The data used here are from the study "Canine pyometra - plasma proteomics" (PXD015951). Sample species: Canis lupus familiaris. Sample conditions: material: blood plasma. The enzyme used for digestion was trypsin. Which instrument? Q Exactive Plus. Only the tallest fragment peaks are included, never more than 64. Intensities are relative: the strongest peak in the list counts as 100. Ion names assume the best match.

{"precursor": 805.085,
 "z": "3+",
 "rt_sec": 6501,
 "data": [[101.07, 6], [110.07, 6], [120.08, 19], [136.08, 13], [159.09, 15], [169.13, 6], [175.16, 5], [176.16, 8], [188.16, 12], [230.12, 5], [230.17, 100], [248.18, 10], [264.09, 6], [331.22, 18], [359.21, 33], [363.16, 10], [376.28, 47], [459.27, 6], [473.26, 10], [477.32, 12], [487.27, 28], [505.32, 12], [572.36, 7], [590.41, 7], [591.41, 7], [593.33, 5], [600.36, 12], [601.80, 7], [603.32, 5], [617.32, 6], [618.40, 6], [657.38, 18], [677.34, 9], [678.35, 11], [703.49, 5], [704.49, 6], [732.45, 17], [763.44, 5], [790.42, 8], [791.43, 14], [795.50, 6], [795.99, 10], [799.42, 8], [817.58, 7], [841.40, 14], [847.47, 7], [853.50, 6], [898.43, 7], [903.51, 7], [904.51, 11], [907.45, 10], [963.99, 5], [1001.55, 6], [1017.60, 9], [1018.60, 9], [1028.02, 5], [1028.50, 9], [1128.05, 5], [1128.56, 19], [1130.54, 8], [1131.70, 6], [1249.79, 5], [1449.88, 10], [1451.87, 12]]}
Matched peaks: [(376.28, "y1 +K(tmt)"), (505.32, "y2 +E"), (618.40, "y3 +L"), (732.45, "y4 +N"), (847.47, "y5 +D"), (907.45, "y13(2+)"), (963.99, "y14(2+) +I"), (1028.02, "y15(2+) +Q"), (359.21, "b1 +(tmt)-E"), (487.27, "b2 +Q"), (600.36, "b3 +I"), (657.38, "b4 +G"), (853.50, "b6 +PV"), (331.22, "a1"), (459.27, "a2"), (572.36, "a3"), (799.42, "precursor-17(3+)"), (101.07, "imm Q"), (120.08, "imm F"), (159.09, "imm W"), (230.17, "cleaved tag")]
Best match: (tmt)-EQIGPVTQEFWDNLEK(tmt) with a sodium ion in place of a proton (+21.982 Da); the site is not settled (likely, 70%); (tmt)-EQLGPVTQEFWDNLEK(tmt) with a sodium ion in place of a proton (+21.982 Da) (unlocalised) (unlikely, 20%)
Measured neutral mass: 2412.233 Da